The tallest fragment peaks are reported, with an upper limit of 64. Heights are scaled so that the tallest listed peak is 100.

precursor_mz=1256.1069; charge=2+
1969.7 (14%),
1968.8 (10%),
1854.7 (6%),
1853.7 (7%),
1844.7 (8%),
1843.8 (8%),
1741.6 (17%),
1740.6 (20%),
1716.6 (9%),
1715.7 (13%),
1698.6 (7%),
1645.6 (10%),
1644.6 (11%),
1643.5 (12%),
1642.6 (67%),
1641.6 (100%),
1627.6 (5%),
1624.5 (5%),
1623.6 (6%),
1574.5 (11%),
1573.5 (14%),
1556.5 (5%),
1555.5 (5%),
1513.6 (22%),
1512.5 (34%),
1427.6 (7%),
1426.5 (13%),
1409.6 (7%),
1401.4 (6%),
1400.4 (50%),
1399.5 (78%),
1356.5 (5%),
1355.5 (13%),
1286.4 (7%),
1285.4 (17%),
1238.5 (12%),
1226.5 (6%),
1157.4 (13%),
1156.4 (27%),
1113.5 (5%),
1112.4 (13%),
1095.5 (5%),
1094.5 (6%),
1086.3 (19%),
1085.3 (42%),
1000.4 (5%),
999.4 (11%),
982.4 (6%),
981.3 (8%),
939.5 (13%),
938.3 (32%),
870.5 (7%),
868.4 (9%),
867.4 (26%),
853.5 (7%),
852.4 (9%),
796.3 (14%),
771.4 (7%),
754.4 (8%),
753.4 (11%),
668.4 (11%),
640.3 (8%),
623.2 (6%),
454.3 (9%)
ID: SLNDIDLVEINEAFAAQTLSC[+45.9877]AK
Confidence in the match: high
Other possibilities: -
PTMs: methylthio (MMTS) blocking on C21 | Elemental formula: C107H175N27O38S2 | Calculated mass: 2510.2033 Da | Matched intensity: 89%
Fragment ions:
- b(6)-H2O, 640.3
- b(7)-H2O, 753.4
- b(7), 771.4
- y(7), 796.3
- b(8)-H2O, 852.4
- y(8), 867.4
- y(8) 13C, 868.4
- b(8), 870.5
- y(9), 938.3
- y(9) 13C, 939.5
- b(9)-H2O, 981.3
- b(9), 999.4
- b(9) 13C, 1000.4
- y(10), 1085.3
- y(10) 13C, 1086.3
- b(10)-H2O, 1094.5
- b(10), 1112.4
- b(10) 13C, 1113.5
- y(11), 1156.4
- y(11) 13C, 1157.4
- b(11), 1226.5
- y(12), 1285.4
- y(12) 13C, 1286.4
- b(12), 1355.5
- b(12) 13C, 1356.5
- y(13), 1399.5
- y(13) 13C, 1400.4
- b(13)-NH3, 1409.6
- b(13), 1426.5
- b(13) 13C, 1427.6
- y(14), 1512.5
- y(14) 13C, 1513.6
- b(14)-H2O, 1555.5
- b(14), 1573.5
- b(14) 13C, 1574.5
- y(15)-H2O, 1623.6
- b(15)-NH3, 1627.6
- y(15), 1641.6
- y(15) 13C, 1642.6
- b(16)-NH3, 1698.6
- b(16), 1715.7
- b(16) 13C, 1716.6
- y(16), 1740.6
- y(16) 13C, 1741.6
- b(17), 1843.8
- b(17) 13C, 1844.7
- y(17), 1853.7
- y(17) 13C, 1854.7
- y(18), 1968.8
- y(18) 13C, 1969.7

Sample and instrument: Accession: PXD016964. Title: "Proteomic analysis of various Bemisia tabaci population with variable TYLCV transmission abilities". Taxon: Bemisia tabaci. Sample conditions: material: whole adult insects; medium: cotton seedlings. Enzymatic digestion was performed using trypsin. Measured on LTQ Orbitrap Velos. Fragment tolerance: 0.5 m/z.